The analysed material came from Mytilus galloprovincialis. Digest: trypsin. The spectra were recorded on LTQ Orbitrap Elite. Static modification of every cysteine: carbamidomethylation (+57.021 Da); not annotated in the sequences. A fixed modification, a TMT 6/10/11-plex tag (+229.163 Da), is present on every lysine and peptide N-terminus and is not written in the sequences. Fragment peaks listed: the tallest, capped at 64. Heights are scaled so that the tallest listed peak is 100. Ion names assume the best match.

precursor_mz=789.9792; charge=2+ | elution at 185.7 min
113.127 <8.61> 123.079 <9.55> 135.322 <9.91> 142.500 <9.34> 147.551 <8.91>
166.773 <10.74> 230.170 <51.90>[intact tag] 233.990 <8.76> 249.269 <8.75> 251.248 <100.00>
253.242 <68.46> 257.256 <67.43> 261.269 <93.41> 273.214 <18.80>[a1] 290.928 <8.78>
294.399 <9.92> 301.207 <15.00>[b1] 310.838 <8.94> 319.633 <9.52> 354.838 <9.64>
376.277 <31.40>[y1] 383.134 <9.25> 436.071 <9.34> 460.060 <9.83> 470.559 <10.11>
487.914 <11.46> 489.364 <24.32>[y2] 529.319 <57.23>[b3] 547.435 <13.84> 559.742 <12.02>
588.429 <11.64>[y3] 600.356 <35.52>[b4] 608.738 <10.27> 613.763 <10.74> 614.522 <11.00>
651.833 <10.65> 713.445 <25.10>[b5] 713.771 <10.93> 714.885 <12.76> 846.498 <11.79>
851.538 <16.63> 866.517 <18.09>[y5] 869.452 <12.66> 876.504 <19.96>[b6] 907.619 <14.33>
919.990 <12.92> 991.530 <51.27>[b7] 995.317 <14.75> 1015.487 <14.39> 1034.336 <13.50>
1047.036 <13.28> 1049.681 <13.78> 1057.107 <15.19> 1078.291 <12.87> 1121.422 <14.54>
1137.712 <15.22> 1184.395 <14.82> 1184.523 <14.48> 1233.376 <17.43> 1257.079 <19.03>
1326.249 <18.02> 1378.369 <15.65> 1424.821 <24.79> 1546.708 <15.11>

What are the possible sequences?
{"ALDALYDVIK": "almost certain"}

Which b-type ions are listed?
b1, b3, b4, b5, b6 and b7.